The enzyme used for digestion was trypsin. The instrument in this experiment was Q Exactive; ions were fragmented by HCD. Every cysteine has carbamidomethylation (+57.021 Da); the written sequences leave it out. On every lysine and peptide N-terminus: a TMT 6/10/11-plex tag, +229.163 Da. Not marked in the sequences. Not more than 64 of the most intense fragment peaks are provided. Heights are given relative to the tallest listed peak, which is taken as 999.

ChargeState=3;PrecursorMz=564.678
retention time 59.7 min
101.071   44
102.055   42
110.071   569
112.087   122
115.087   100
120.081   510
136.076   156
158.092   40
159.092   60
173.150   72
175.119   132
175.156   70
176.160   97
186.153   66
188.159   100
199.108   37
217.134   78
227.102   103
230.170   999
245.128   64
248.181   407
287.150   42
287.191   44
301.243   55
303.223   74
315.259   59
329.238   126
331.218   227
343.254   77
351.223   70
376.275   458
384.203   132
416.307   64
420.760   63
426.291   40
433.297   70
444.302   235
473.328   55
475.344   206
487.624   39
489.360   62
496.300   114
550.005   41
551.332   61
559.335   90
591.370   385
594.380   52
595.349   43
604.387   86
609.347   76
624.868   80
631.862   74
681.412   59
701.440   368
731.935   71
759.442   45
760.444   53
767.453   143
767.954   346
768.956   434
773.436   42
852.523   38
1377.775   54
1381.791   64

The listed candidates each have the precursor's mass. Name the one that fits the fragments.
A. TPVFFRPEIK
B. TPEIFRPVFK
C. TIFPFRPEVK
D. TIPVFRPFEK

C, peptide TIFPFRPEVK. A count of matched b and y ions gives 4 for A, 3 for B, 13 for C and 5 for D.

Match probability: 99%
Assigned peaks:
  376.275 y1+ +K
  475.344 y2+ +V
  604.387 y3+ +E
  701.440 y4+ +P
  351.223 y4++
  551.332 y7++ +PFR
  624.868 y8++ +F
  681.412 y9++ +I
  331.218 b1+ +T
  444.302 b2+ +I
  591.370 b3+ +F
  496.300 b6++ +PFR
  609.347 b8++ +PE
  420.760 y5-NH3++
  426.291 b2-H2O+
  303.223 a1+
  416.307 a2+
  102.055 immonium E
  112.087 immonium R-NH3
  120.081 immonium F
  230.170 whole tag